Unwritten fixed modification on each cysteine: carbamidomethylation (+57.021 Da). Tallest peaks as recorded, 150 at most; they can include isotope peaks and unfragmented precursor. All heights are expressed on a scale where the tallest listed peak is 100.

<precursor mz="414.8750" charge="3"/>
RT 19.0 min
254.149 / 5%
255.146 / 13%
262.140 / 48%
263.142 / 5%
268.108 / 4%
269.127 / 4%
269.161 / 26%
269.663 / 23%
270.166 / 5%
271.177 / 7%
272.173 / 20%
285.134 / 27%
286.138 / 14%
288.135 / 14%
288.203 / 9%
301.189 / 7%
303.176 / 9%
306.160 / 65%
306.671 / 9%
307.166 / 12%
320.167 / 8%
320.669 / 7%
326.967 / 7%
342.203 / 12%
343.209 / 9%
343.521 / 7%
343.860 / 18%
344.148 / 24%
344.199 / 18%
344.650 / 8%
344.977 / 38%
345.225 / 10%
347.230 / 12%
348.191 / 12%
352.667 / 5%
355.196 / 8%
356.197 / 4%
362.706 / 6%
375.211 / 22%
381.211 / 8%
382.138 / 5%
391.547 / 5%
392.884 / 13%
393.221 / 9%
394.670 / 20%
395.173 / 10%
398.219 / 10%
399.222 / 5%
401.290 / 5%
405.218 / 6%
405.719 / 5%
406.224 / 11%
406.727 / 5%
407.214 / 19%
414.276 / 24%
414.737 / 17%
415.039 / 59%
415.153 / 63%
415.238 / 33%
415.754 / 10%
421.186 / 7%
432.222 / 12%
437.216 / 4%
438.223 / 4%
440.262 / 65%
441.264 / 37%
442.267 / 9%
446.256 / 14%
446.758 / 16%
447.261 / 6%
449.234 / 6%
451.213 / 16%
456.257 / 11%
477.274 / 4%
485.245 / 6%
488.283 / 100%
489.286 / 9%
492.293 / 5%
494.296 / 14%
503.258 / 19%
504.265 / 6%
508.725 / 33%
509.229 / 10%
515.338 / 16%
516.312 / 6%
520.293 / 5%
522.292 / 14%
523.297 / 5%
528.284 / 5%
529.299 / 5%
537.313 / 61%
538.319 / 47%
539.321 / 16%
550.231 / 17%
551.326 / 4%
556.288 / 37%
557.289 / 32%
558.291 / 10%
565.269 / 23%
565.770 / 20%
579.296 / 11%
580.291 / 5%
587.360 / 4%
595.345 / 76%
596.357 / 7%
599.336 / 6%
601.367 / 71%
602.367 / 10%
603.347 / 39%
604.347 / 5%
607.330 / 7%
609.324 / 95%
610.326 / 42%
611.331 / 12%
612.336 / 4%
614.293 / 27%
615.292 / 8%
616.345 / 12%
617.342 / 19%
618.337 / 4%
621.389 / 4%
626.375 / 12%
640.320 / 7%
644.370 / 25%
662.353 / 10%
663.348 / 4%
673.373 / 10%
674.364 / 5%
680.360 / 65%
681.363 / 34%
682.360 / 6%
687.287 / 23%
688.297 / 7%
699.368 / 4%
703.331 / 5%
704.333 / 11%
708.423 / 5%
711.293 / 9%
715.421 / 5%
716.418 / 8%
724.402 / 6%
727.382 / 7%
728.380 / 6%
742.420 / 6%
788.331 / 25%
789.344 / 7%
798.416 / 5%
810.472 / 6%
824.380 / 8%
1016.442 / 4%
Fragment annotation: 306.160 [y(2)], 307.166 [y(2) M+1], 342.203 [b(3)], 344.148 [y(5)++], 344.650 [y(5)++ M+1], 394.670 [y(6)++], 395.173 [y(6)++ M+1], 421.186 [y(3)], 451.213 [y(7)++], 508.725 [y(8)++], 509.229 [y(8)++ M+1], 550.231 [y(4)], 565.269 [y(9)++], 565.770 [y(9)++ M+1], 687.287 [y(5)], 688.297 [y(5) M+1], 788.331 [y(6)], 1016.442 [y(8)]
Best hit: ILDLTHEDMR
Conf.: near certain
Mass error: -3.4 ppm
Explained intensity: 14%
Bond coverage: 8 of 9
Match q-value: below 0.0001
Observed mass: 1241.603 Da
Stretches of unproven order: M9-R10
Likely interfering peptide: FHLTGM(ox)PPAPR, charge 3, m/z 413.88; its peaks: 272.173 [y(2)], 285.134 [b(2)], 343.209 [y(3)], 398.219 [b(3)], 440.262 [y(4)], 537.313 [y(5)], 556.288 [b(5)]

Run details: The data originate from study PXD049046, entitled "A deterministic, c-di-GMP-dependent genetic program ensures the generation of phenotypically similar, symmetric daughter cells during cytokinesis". Species sampled: Myxococcus xanthus. Sample conditions: material: cells; treatment: biotin 100 µM and cephalexin 35 µg/ml; time: 4 h; medium: 1% CTT liquid medium; extract: streptavidin enrichment of biotinylated proteins, on-bead tryptic digest. The proteins underwent trypsin digestion. Acquisition: HCD on Orbitrap Exploris 480.